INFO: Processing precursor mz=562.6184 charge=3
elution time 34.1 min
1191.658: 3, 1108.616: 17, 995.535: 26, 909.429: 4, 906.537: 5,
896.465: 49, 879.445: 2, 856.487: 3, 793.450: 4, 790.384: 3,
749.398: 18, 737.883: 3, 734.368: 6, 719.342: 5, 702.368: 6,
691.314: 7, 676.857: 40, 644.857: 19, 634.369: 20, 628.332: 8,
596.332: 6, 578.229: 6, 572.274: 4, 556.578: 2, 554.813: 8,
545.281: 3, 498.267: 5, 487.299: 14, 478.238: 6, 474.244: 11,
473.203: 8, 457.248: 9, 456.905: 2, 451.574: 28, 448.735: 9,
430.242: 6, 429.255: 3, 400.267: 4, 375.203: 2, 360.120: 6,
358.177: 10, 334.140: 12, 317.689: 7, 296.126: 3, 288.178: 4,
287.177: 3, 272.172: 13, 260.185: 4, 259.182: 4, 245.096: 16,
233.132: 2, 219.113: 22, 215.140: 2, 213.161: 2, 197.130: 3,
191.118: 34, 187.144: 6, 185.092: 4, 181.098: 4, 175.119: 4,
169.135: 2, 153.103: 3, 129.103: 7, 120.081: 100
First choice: FADPM[Oxidation]LVFDFSKPR
ID confidence: 98%
Mods: oxidation on M5; Elemental formula: C79H116N18O21S; Calculated mass: 1684.8283 Da; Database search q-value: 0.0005; Protein match: Methyl-coenzyme M reductase subunit alpha (mcrA, Q6LWZ5); Protein positions: 516-529; Neutral mass: 1684.833 Da; Residues whose order the peaks leave open: F1-A2
Peak identities: 120.08 = imm F, 896.47 = y7, 676.86 = y11 2+, 191.12 = a2, 451.57 = y11 3+, 995.54 = y8, 219.11 = b2, 634.37 = y5, 644.86 = y11-CH4SO 2+, 749.40 = y6, 1108.62 = y9, 245.10 = int. PM[Oxidation], 487.30 = y4, 272.17 = y2, 334.14 = b3, 448.74 = y7 2+, 457.25 = int. PM[Oxidation]LV, 628.33 = y10 2+, 554.81 = y9 2+, 691.31 = b6, 317.69 = y5 2+, 734.37 = y12 2+, 596.33 = y10-CH4SO 2+, 702.37 = y12-CH4SO 2+, 578.23 = b5, 719.34 = int. PM[Oxidation]LVFD, 498.27 = y8 2+, 400.27 = y3, 175.12 = y1, 1191.66 = y10-CH4SO, 790.38 = b7, 375.20 = y6 2+, 213.16 = int. LV, 879.45 = y7-NH3

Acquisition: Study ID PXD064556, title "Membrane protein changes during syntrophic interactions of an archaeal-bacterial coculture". Species in the dataset: Nitratidesulfovibrio vulgaris str. Hildenborough and Methanococcus maripaludis S2. The sample: treatment: monoculture; material: whole cells; medium: CCMA medium, anaerobic, 37 °C; time: stationary phase. The digesting enzyme was trypsin. The spectra come from Orbitrap Exploris 480, and fragmentation was by HCD.